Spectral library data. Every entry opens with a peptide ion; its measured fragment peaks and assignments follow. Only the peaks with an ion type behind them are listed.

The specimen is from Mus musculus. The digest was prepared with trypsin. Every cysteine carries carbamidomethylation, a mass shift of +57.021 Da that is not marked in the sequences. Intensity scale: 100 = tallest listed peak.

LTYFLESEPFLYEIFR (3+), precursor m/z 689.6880
102.055/17 immonium E;
120.081/47 immonium F;
136.076/63 immonium Y;
175.119/22 y1;
187.144/12 a2;
197.129/6 b2-H2O;
199.071/10 ES-H2O internal;
215.139/15 b2;
217.081/5 ES internal;
217.133/30 PF-CO internal;
233.165/10 FL-CO internal;
243.133/10 LE internal;
245.128/23 PF internal;
261.160/8 FL internal;
265.118/8 TY internal;
283.143/8 YF-CO internal;
293.113/8 YE internal;
305.159/8 y2-NH3;
311.139/8 YF internal;
322.187/11 y2;
358.213/10 PFL internal;
360.190/15 b3-H2O;
378.201/4 b3;
390.200/7 FLE internal;
406.199/6 LYE internal;
412.185/7 TYF internal;
424.223/4 YFL internal;
435.271/25 y3;
497.275/6 a4;
507.262/6 b4-H2O;
525.270/11 b4;
542.792/11 y8++;
543.298/11 y8++ isotope;
546.298/4 y4-H2O;
553.263/6 YFLE internal;
564.313/40 y4;
620.345/4 b5-H2O;
638.353/5 b5;
727.376/100 y5;
749.381/5 b6-H2O;
767.396/4 b6;
836.411/6 b7-H2O;
840.459/62 y6;
965.453/6 b8-H2O;
983.476/5 b8;
987.530/28 y7;
1084.582/45 y8;
1300.651/4 y10
Est. probability: 99%

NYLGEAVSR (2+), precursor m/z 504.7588
102.055/8 immonium E;
136.076/49 immonium Y;
158.092/6 y1-NH3;
175.119/29 y1;
240.096/5 GEA-H2O internal;
250.118/97 a2;
258.107/7 GEA internal;
262.150/5 y2;
278.114/29 b2;
361.217/4 y3;
373.185/5 b3-H2O;
374.169/5 b3-NH3;
391.197/14 b3;
432.256/22 y4;
561.301/10 y5;
600.309/5 y6-H2O;
618.320/100 y6;
731.404/95 y7
Est. probability: 99%

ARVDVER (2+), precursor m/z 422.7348
102.055/10 immonium E;
112.087/15 immonium R-NH3;
157.108/3 y1-H2O;
158.092/18 y1-NH3;
175.119/100 y1;
211.119/53 b2-NH3;
221.622/2 b4++;
228.145/14 b2;
287.134/6 y2-NH3;
299.218/3 a3;
304.160/6 y2;
310.187/4 b3-NH3;
327.213/3 b3;
378.702/18 y6-NH3++;
387.213/4 y6++;
403.229/62 y3;
413.730/6 precursor-H2O++;
414.223/12 precursor-NH3++;
425.213/7 b4-NH3;
442.241/82 b4;
501.227/2 y4-NH3;
513.312/4 a5;
518.257/34 y4;
541.309/34 b5;
617.324/66 y5;
642.355/24 a6;
670.351/50 b6;
756.399/10 y6-NH3
Est. probability: 99%

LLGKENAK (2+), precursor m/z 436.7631
129.102/24 y1-H2O;
130.086/9 y1-NH3;
147.113/14 y1;
186.124/6 GK internal;
199.180/70 a2;
218.149/2 y2;
227.175/12 b2;
295.168/2 y5++;
315.128/2 ENA internal;
315.167/3 y3-NH3;
323.679/12 y6++;
332.193/10 y3;
380.221/37 y7++;
428.253/3 precursor-NH3++;
429.208/3 GKEN internal;
443.224/5 y4-H2O;
461.235/12 y4;
589.331/6 y5;
628.340/7 y6-H2O;
629.326/5 y6-NH3;
646.351/100 y6;
741.424/2 y7-H2O;
742.413/2 y7-NH3;
759.435/28 y7
Est. probability: 99%

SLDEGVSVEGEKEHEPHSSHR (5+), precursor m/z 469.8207
102.055/23 immonium E;
110.072/24 immonium H;
173.128/100 a2;
175.119/39 y1;
201.123/26 b2;
316.151/12 b3;
360.680/58 y6++;
477.223/25 y12+++;
484.204/11 b5-H2O;
486.242/31 y4;
493.730/11 y8++;
502.212/15 b5;
520.237/42 y13+++;
553.261/24 y14+++;
582.271/41 y15+++;
622.302/14 y10++;
715.331/31 y12++;
720.352/44 y6;
770.845/23 y13-H2O++;
779.852/32 y13++;
872.897/18 y15++
Est. probability: 99%